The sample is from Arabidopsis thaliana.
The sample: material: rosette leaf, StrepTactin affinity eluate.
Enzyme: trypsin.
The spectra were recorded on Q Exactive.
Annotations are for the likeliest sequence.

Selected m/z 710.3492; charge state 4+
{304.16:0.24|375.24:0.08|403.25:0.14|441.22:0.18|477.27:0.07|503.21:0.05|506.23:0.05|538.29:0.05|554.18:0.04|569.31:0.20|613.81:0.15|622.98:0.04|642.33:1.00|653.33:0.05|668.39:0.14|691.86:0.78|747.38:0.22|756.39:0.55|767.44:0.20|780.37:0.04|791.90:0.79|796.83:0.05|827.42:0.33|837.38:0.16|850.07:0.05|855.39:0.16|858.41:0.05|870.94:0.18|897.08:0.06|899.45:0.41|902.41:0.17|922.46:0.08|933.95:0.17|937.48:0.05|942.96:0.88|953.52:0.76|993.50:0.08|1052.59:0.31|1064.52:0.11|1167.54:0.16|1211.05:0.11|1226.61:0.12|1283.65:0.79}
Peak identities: y3 at 441.22; y4 at 569.31; y5 at 668.39; y6 at 767.44; y8 at 953.52; y9 at 1052.59; y10 at 1226.61; y10²⁺ at 613.81; y11 at 1283.65; y11²⁺ at 642.33; y12²⁺ at 691.86; y13²⁺ at 756.39; y14²⁺ at 791.90; y15²⁺ at 827.42; y16²⁺ at 870.94; y17²⁺ at 899.45; y18²⁺ at 942.96; b3 at 304.16; b6 at 653.33; b8 at 855.39; y13-H2O²⁺ at 747.38; y18-H2O²⁺ at 933.95; b8-H2O at 837.38; b12-H2O at 1167.54
Possible sequences: {"FGVVYSDSVSGSAAEVGC(+71.04)VGEVVKHER": "high, 90%"}
PTMs: propionamide on C18; Precursor error: +0.8 ppm; Share of listed intensity explained: 87%; Cleavages seen: 18 of 26; Observed mass: 2837.368 Da